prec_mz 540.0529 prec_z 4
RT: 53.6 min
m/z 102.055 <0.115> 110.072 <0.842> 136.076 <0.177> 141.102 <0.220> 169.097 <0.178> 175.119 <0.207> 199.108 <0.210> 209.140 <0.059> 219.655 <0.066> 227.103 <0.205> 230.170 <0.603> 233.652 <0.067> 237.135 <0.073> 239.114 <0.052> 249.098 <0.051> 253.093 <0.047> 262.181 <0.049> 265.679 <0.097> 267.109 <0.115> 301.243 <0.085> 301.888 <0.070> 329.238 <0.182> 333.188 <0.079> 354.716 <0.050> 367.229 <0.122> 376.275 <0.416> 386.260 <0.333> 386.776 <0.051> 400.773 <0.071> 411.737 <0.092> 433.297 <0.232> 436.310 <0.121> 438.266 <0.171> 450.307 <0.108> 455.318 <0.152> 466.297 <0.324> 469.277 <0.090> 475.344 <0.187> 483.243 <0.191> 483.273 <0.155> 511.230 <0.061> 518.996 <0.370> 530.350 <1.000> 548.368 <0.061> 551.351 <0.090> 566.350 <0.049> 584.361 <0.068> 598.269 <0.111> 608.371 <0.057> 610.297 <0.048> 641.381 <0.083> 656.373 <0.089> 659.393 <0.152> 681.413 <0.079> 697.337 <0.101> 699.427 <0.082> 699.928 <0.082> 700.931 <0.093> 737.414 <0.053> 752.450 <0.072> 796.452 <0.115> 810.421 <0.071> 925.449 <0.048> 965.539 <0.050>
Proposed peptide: APEPK[+229.1629]PEFHVHEPGK[+229.1629] [0.99]
Chemical formula: C94[13C]8H155N23[15N]2O26
Error: +1.9 ppm
Intensity explained: 46%
Cleavages seen: 7 of 14
Source protein: Titin (Ttn, A2ASS6)
Residues: 1948-1962
Stretches of unproven order: A1-P2, E3-K5, P6-V10
Fragment matches: 102.055 -> imm E, 110.072 -> imm H, 141.102 -> a2, 169.097 -> b2, 230.170 -> intact tag, 265.679 -> y3++, 376.275 -> y1, 433.297 -> y2, 511.230 -> internal PEFH, 530.350 -> y3, 566.350 -> internal EPK[+229.1629]-H2O, 584.361 -> internal EPK[+229.1629], 610.297 -> internal PEFHV, 641.381 -> y4-H2O, 659.393 -> y4, 681.413 -> internal PEPK[+229.1629], 752.450 -> b5, 796.452 -> y5, 965.539 -> internal PK[+229.1629]PEFH

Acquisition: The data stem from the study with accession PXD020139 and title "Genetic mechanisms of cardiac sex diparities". The specimen is from Mus musculus. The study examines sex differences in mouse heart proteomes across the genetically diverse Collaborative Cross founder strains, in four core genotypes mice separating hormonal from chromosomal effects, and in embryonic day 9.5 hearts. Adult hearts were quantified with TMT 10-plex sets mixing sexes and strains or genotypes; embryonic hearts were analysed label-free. Experimental condition: material: heart; mixed conditions: sexes and strains or genotypes in one TMT set; fraction: 3. The protease used was trypsin. Mass spectrometer: Q Exactive HF. Fragmentation method: HCD.